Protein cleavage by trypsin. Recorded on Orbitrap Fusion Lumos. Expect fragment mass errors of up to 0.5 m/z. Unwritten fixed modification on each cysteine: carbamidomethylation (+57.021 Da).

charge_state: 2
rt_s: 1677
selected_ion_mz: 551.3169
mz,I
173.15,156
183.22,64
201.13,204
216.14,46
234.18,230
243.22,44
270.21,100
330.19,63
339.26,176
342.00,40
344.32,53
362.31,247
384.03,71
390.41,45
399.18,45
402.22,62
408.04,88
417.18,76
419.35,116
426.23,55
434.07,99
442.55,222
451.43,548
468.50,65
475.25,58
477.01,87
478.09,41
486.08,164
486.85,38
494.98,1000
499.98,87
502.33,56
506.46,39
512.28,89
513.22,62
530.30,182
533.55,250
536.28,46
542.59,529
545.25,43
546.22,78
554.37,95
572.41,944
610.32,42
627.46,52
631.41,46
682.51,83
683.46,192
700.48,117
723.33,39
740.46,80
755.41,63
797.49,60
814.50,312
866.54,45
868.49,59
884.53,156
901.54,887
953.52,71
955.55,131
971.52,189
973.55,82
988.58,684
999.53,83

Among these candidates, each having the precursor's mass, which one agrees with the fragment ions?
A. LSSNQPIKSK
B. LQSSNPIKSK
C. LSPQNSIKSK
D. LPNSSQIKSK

Answer: A, LSSNQPIKSK. The b and y ions that match come to 19 for A, 12 for B, 14 for C and 10 for D.

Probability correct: 0.99
Peak identities: y2 (234.18) | y3 (362.31) | y4 (475.25) | y5 (572.41) | y6 (700.48) | y7 (814.50) | y7²⁺ (408.04) | y8 (901.54) | y8²⁺ (451.43) | y9 (988.58) | y9²⁺ (494.98) | b2 (201.13) | b4 (402.22) | b5 (530.30) | b6 (627.46) | b7 (740.46) | b8 (868.49) | b9 (955.55) | y2-H2O (216.14) | y3-H2O (344.32) | y5-H2O (554.37) | y6-H2O (682.51) | y6-NH3 (683.46) | y7-NH3 (797.49) | y8-NH3 (884.53) | y9-NH3 (971.52) | b2-H2O (183.22) | b3-H2O (270.21) | b5-H2O (512.28) | b6-NH3 (610.32) | b7-NH3 (723.33) | a2 (173.15) | a5 (502.33) | precursor-H2O²⁺ (542.59)